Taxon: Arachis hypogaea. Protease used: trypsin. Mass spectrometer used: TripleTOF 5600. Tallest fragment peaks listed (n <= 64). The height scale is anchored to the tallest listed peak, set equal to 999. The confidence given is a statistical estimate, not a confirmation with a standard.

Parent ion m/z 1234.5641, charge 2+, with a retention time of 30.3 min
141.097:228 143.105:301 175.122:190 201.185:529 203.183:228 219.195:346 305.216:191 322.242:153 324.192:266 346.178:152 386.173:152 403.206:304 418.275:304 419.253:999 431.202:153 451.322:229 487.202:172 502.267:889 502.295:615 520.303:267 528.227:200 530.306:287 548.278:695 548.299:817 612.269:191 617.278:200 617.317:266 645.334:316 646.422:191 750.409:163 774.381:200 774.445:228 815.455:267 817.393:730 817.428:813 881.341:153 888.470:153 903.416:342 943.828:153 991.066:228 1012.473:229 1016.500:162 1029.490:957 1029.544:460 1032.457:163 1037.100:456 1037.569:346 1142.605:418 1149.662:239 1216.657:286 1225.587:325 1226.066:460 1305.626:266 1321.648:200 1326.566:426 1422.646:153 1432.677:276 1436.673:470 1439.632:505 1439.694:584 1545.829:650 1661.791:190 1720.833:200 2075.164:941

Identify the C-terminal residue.
It is arginine (R).

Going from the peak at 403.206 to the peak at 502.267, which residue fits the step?
The observed gap, 99.061, agrees with the residue mass of valine (V), 99.068.

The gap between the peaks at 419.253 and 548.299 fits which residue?
Observed 129.046, residue mass 129.043, matched to glutamate (E).

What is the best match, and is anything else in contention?
[+304.2054]-NEPEEEMYLPDSIDVGGGGR (prob. 0.99)

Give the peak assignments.
y(1) 175.12
y(4) 346.18
y(5) 403.21
y(6) 502.27
y(9) 817.43
y(11) 1029.49
y(13) 1305.63
y(14) 1436.67
b(1) 419.25
b(2) 548.30
b(3) 645.33
b(4) 774.38
b(6) 1032.46
b(8) 1326.57
b(9) 1439.69
y(5)-17 386.17
y(11)-17 1012.47
y(17)-18^2 903.42
b(9)-17 1422.65
a(2) 520.30
precursor-18^2 1225.59
precursor-17^2 1226.07
internal PDSID 528.23

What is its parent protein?
Ras-related protein Rab7 (Ahy_A09g046494, A0A444XCD2), residues 179 to 198.

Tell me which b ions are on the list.
b1, b2, b3, b4, b6, b8 and b9.

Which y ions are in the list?
y1, y4, y5, y6, y9, y11, y13 and y14.